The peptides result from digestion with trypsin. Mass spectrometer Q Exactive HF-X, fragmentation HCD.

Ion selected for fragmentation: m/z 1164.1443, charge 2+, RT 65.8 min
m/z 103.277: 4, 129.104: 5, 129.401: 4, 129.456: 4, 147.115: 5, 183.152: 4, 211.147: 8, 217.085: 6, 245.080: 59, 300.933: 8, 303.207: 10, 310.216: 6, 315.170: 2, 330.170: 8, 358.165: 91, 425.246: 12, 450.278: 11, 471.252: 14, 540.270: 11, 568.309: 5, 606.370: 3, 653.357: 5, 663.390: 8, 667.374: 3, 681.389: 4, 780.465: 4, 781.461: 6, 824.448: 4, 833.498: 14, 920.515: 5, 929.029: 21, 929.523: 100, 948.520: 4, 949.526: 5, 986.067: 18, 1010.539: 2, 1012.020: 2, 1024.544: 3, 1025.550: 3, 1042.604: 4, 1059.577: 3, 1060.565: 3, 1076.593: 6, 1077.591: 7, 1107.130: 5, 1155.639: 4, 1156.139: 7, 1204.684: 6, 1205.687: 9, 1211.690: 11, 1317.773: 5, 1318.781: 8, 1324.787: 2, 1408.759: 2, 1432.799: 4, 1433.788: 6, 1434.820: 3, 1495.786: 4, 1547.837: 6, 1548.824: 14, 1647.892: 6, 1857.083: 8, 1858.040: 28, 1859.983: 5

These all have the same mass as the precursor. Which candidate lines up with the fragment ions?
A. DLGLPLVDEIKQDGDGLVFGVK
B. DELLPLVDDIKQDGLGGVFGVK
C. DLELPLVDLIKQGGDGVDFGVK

Option B.

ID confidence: firm
Marked peaks:
147.12  y1
303.21  y3
450.28  y4
606.37  y6
663.39  y7
833.50  y9
948.52  y10
1076.59  y11
1204.68  y12
1317.77  y13
1432.80  y14
1547.84  y15
929.03  y18(2+)
245.08  b2
358.17  b3
471.25  b4
568.31  b5
681.39  b6
780.47  b7
129.10  y1-H2O
920.52  y18-NH3(2+)
824.45  b15-NH3(2+)
1859.98  b18-H2O
217.09  a2
330.17  a3
1155.64  p-NH3(2+)
183.15  internal LP-CO
211.15  internal LP
310.22  internal PLV
425.25  internal PLVD
540.27  internal PLVDD
653.36  internal PLVDDI
949.53  y10+i
1077.59  y11+i
1156.14  p-NH3(2+)+i
1205.69  y12+i